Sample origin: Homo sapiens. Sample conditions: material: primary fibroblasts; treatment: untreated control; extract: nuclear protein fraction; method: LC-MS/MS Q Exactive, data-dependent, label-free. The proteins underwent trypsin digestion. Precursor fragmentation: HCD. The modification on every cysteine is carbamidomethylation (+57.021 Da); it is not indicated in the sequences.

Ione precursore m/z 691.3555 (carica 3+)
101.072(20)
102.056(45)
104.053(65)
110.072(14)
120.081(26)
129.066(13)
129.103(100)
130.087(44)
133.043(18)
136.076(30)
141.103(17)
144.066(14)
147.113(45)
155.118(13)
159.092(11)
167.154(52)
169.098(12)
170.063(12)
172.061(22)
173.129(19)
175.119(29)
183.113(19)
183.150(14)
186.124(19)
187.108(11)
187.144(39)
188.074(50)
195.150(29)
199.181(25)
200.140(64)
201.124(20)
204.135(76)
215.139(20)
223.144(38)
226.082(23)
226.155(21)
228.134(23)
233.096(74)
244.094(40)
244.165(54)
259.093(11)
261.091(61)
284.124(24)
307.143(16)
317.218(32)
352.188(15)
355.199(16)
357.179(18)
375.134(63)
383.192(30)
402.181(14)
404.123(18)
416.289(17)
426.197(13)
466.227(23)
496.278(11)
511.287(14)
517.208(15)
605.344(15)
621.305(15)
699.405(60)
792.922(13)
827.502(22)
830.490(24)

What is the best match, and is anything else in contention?
MENIIDQCLQKPADVIGK
Confidence: very strong

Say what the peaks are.
101.07 -> imm. Q, 102.06 -> imm. E, 104.05 -> imm. M, 129.10 -> y1-H2O, 130.09 -> y1-NH3, 133.04 -> imm. C(cam), 147.11 -> y1, 186.12 -> y2-H2O, 187.11 -> y2-NH3, 204.14 -> y2, 233.10 -> a2, 261.09 -> b2, 284.12 -> int(PAD), 317.22 -> y3, 357.18 -> int(ENI), 375.13 -> b3, 383.19 -> int(PADV), 402.18 -> int(QCL), 404.12 -> int(DQC), 416.29 -> y4, 496.28 -> int(PADVI), 517.21 -> int(IDQC), 699.41 -> y7, 792.92 -> y14^2, 827.50 -> y8

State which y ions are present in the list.
y1, y2, y3, y4, y7, y8 and y14.

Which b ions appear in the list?
b2 and b3.

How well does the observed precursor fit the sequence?
The theoretical m/z is 691.3553, which gives an error of +0.2 ppm.